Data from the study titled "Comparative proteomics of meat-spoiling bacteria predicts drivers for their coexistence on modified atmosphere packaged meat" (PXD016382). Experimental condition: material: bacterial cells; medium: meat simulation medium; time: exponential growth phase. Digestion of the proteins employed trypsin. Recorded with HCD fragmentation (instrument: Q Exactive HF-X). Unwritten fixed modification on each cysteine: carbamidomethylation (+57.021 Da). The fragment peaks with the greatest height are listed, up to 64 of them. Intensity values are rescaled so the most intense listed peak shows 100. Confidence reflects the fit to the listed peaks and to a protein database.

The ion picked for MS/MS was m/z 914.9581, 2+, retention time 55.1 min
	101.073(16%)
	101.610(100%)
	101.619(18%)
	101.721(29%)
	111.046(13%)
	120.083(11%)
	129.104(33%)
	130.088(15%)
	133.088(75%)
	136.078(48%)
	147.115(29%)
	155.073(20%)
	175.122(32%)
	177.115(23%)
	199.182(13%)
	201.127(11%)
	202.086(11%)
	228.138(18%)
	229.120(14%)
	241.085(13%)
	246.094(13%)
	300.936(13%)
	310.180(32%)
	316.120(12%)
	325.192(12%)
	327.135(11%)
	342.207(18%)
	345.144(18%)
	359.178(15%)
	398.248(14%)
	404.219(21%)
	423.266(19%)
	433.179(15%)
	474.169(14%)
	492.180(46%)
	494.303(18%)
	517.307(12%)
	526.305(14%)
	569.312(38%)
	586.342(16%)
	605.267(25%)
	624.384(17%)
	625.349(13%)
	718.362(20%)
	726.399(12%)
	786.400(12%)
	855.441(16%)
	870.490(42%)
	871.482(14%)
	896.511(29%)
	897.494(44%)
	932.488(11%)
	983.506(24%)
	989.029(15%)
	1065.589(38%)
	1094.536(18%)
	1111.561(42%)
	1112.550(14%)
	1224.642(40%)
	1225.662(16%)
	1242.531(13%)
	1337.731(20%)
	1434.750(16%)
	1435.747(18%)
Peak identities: 147.12 (y1); 310.18 (y2); 423.27 (y3); 494.30 (y4); 625.35 (y5); 726.40 (y6); 855.44 (y7); 983.51 (y8); 1111.56 (y9); 1224.64 (y10); 1337.73 (y11); 345.14 (b3); 492.18 (b4); 605.27 (b5); 718.36 (b6); 129.10 (y1-H2O); 130.09 (y1-NH3); 1094.54 (y9-NH3); 327.14 (b3-H2O); 474.17 (b4-H2O); 433.18 (ETMA internal); 101.07 (imm(Q)); 136.08 (imm(Y))
First choice: DTQM(ox)LLQQETMALYK (prob. 99%)
Modifications: oxidation on M4 | Elemental formula: C78H129N19O27S2 | Explained intensity: 38% | Cleavages seen: 12 of 14 | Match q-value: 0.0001 | Order not shown by the fragments: D1-Q3